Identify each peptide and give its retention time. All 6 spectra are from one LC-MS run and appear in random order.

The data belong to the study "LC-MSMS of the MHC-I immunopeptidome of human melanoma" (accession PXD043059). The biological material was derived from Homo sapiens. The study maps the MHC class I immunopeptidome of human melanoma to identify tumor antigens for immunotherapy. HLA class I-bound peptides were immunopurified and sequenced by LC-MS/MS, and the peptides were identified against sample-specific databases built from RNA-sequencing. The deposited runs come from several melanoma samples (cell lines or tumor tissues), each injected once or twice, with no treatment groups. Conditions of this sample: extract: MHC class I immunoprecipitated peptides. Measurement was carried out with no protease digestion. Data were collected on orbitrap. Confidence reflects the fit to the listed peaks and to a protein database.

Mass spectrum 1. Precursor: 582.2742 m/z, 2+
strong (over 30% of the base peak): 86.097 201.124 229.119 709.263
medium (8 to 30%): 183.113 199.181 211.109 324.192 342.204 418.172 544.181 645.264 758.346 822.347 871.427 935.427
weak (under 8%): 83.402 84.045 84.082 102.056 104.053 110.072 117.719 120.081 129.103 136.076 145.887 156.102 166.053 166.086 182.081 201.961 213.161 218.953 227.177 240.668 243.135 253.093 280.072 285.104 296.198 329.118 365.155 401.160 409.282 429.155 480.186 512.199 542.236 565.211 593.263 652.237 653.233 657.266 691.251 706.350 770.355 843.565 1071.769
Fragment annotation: 86.097 (imm. L/I), 201.124 (a2), 709.263 (y6), 229.119 (b2), 822.347 (y7), 645.264 (y6-CH4SO), 418.172 (y3), 199.181 (internal LL-CO), 935.427 (y8), 758.346 (y7-CH4SO), 871.427 (y8-CH4SO), 342.204 (b3), 324.192 (b3-H2O), 211.109 (b2-H2O), 110.072 (imm. H), 691.251 (y6-H2O), 253.093 (internal HD), 120.081 (imm. F), 102.056 (a1), 84.045 (imm. E-H2O), 227.177 (internal LL), 429.155 (internal GSM[+15.9949]H), 652.237 (y5), 565.211 (y4), 166.086 (y1), 213.161 (internal VL), 285.104 (internal M[+15.9949]H), 104.053 (imm. M)
Best hit: EVLLGSM[+15.9949]HDF
Assignment confidence: 99%
Recorded at 67.5 min

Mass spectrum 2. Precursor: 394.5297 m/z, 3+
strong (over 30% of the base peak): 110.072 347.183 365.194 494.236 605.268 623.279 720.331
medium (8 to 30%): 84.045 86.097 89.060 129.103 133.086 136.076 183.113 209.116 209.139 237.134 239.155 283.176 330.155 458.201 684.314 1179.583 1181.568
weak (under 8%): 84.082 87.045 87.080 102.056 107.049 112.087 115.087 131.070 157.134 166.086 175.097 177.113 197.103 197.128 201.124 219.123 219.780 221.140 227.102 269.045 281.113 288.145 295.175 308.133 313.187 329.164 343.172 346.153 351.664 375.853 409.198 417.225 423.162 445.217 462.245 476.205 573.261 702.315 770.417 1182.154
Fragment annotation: 347.183 (b3-H2O), 720.331 (y6), 110.072 (imm. H), 365.194 (b3), 623.279 (y5), 605.268 (y5-H2O), 494.236 (y4), 1181.568 (prec), 237.134 (b2), 458.201 (internal EGRD), 84.045 (imm. E-H2O), 209.139 (a2), 462.245 (b4), 445.217 (b4-NH3), 227.102 (internal PE), 219.123 (b2-H2O), 343.172 (internal EGR), 112.087 (imm. R-NH3), 102.056 (imm. E), 281.113 (y2), 702.315 (y6-H2O), 351.664 (y6-H2O²⁺), 409.198 (y7²⁺), 166.086 (y1)
Best hit: HVQPPEGRDF
Assignment confidence: 99%
Recorded at 40.1 min

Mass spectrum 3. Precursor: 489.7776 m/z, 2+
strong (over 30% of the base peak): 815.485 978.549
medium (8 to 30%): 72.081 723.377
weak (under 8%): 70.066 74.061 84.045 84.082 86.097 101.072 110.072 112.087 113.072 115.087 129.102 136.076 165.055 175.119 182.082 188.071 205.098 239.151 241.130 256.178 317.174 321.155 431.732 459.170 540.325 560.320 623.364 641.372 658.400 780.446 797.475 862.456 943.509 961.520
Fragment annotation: 978.549 (prec), 723.377 (y7), 72.081 (imm. V), 239.151 (b2-NH3), 540.325 (b6), 136.076 (imm. Y), 797.475 (b8), 182.082 (y1), 862.456 (y8-NH3), 86.097 (imm. L/I), 321.155 (y2-NH3), 641.372 (b7), 256.178 (b2), 112.087 (imm. R-NH3), 74.061 (imm. T), 780.446 (b8-NH3), 431.732 (y8-NH3²⁺), 623.364 (b7-H2O)
Best hit: VRGGGLTRY
Assignment confidence: 99%
Recorded at 35.0 min

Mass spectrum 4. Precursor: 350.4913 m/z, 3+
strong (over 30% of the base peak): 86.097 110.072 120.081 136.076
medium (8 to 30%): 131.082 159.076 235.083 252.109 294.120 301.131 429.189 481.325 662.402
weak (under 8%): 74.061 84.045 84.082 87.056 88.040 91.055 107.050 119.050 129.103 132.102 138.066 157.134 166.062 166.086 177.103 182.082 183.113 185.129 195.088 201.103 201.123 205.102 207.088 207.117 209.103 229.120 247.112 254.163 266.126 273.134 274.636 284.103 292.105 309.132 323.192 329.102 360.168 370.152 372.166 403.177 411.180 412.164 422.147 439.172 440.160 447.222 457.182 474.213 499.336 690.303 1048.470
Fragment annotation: 120.081 (imm. F), 110.072 (imm. H), 136.076 (imm. Y), 301.131 (b2), 252.109 (internal NH), 429.189 (b4), 166.086 (y1), 474.213 (y4), 372.166 (b3), 87.056 (imm. N), 360.168 (y3), 457.182 (y4-NH3), 209.103 (internal HA), 266.126 (internal HAG), 690.303 (b6), 195.088 (internal HG), 273.134 (a2), 309.132 (internal NHG), 411.180 (b4-H2O)
Best hit: YHAGFNHGF
Assignment confidence: 99%
Recorded at 45.5 min

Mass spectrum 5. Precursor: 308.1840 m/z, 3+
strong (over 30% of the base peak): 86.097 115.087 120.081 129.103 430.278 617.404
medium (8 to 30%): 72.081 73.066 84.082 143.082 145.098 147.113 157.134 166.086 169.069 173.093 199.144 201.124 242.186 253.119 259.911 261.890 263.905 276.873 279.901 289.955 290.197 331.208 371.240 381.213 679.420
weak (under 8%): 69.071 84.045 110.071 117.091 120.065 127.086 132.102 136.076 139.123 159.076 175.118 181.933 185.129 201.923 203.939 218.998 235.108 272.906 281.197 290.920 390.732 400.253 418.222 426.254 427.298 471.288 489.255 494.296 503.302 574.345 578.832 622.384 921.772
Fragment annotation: 115.087 (a2), 120.081 (imm. F), 86.097 (imm. L/I), 166.086 (y1), 84.082 (imm. K-NH3), 143.082 (b2), 679.420 (y6), 253.119 (y2), 381.213 (y3), 331.208 (y6-H2O²⁺), 400.253 (internal TGKL), 494.296 (y4), 622.384 (y5), 426.254 (y8²⁺), 390.732 (y7²⁺), 235.108 (y2-H2O)
Best hit: AATGKLKSF
Assignment confidence: 99%
Recorded at 34.3 min

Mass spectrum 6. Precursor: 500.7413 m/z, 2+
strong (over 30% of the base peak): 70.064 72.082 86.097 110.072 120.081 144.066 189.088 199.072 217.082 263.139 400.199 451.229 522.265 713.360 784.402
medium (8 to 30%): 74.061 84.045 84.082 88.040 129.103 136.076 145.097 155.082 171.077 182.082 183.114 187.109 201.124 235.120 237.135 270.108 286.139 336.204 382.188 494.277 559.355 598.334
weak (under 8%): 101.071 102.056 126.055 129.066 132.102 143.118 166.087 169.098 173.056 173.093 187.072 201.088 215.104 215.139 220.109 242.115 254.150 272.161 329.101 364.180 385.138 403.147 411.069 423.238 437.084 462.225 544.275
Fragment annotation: 189.088 (a2), 110.072 (imm. H), 199.072 (b2-H2O), 263.139 (y2), 72.082 (imm. V), 217.082 (b2), 70.064 (imm. P), 784.402 (y7), 451.229 (internal DVVH), 120.081 (imm. F), 713.360 (y6), 400.199 (y3), 270.108 (b3-H2O), 237.135 (internal VH), 382.188 (y3-H2O), 598.334 (y5), 74.061 (imm. T), 336.204 (internal VVH), 235.120 (internal HP), 187.109 (internal DV-CO), 88.040 (a1), 155.082 (internal TA-H2O), 145.097 (internal TA-CO), 286.139 (internal ADV), 173.093 (internal TA), 215.104 (internal DV), 403.147 (b4), 166.087 (y1), 385.138 (b4-H2O), 187.072 (internal AD)
Best hit: DTADVVHPF
Assignment confidence: 99%
Recorded at 65.4 min